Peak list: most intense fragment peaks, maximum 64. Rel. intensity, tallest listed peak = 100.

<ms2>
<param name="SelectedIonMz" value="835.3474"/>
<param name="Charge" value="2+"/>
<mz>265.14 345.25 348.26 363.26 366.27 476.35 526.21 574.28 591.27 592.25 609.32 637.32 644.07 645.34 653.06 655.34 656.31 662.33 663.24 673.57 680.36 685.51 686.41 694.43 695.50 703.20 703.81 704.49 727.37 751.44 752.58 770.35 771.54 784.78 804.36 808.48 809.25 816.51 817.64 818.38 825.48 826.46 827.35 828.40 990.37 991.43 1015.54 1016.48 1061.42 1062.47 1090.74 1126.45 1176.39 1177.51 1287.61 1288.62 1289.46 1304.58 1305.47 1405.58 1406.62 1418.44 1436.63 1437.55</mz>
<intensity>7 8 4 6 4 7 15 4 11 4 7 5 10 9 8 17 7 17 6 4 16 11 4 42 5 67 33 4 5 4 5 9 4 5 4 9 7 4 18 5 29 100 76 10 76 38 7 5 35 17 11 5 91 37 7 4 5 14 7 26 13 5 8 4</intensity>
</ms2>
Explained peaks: 363.26 y3, 526.21 y4, 655.34 y5, 770.35 y6, 827.35 y7, 990.37 y8, 1061.42 y9, 1176.39 y10, 1304.58 y11, 1405.58 y12, 703.20 y12++, 784.78 y13++, 265.14 b2, 366.27 b3, 609.32 b5, 680.36 b6, 1015.54 b9, 1436.63 b12, 345.25 y3-H2O, 637.32 y5-H2O, 694.43 y12-H2O++, 348.26 b3-H2O, 476.35 b4-H2O, 591.27 b5-H2O, 662.33 b6-H2O, 825.48 b7-H2O, 1126.45 b10-H2O, 1289.46 b11-H2O, 826.46 prec-H2O++, 656.31 y5 M+1, 771.54 y6 M+1, 828.40 y7 M+1, 991.43 y8 M+1, 1016.48 b9 M+1, 1062.47 y9 M+1, 1177.51 y10 M+1, 1305.47 y11 M+1, 1406.62 y12 M+1, 1437.55 b12 M+1
Peptide candidates:
1) TYTQN[Deamidated]AYGDEYESK (confident, 99%)
Formula: C72H100N16O30
Calculated monoisotopic mass: 1668.6791 Da
Precursor error: +0.7 ppm
Share of listed intensity explained: 82%
Order not shown by the fragments: S13-K14

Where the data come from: Species listed for the study: Bathymodiolus thermophilus and Bathymodiolus azoricus. The proteins had been digested by trypsin. The fragment scans are low resolution (about ±0.5 m/z).